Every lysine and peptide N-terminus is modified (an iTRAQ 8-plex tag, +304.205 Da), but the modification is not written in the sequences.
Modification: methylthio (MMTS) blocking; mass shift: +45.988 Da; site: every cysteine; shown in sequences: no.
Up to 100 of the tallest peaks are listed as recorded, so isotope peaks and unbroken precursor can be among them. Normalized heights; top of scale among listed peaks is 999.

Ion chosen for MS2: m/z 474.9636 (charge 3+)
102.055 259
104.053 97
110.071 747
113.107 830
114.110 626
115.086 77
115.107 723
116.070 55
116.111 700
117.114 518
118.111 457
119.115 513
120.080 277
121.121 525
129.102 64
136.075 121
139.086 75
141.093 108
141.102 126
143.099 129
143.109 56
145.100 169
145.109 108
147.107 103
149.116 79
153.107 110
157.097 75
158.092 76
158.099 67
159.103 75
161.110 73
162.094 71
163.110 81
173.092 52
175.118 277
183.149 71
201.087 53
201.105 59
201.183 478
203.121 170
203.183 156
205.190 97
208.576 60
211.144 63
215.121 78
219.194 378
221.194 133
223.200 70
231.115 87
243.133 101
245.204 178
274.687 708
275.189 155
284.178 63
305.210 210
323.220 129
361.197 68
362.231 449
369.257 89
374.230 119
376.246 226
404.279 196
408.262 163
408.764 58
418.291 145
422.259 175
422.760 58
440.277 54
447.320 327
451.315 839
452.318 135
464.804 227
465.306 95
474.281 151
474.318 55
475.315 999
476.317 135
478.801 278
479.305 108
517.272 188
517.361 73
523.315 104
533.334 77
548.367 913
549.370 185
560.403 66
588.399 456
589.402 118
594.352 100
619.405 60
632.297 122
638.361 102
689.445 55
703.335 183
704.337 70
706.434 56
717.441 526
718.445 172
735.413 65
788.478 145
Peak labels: 548.367 -> y2; 451.315 -> y1; 113.107 -> reporter; 115.107 -> reporter; 274.687 -> y2 2+; 116.111 -> reporter; 114.110 -> reporter; 717.441 -> b4; 121.121 -> reporter; 117.114 -> reporter; 119.115 -> reporter; 118.111 -> reporter; 588.399 -> b3; 362.231 -> b1; 447.320 -> a2; 102.055 -> imm(E); 305.210 -> tag ion; 549.370 -> y2 M+1; 718.445 -> b4 M+1; 275.189 -> y2 2+ M+1; 788.478 -> b5; 452.318 -> y1 M+1; 589.402 -> b3 M+1; 560.403 -> a3; 706.434 -> y4; 689.445 -> a4
Top candidate: GLLEASPK
Reliability: high, 99%
Modifications: only the fixed ones | Share of listed intensity explained: 51% | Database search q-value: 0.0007 | Residues the ladder does not order: none

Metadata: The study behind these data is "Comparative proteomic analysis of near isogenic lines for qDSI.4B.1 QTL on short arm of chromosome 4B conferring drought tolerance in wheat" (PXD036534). The analysed material came from Triticum aestivum. Sample conditions: strain: near-isogenic line pair qDSI.4B.1-8; material: flag leaf; time: 7 days after anthesis; fraction: 8. Peptides were generated by digestion with trypsin. Acquired on Q Exactive HF.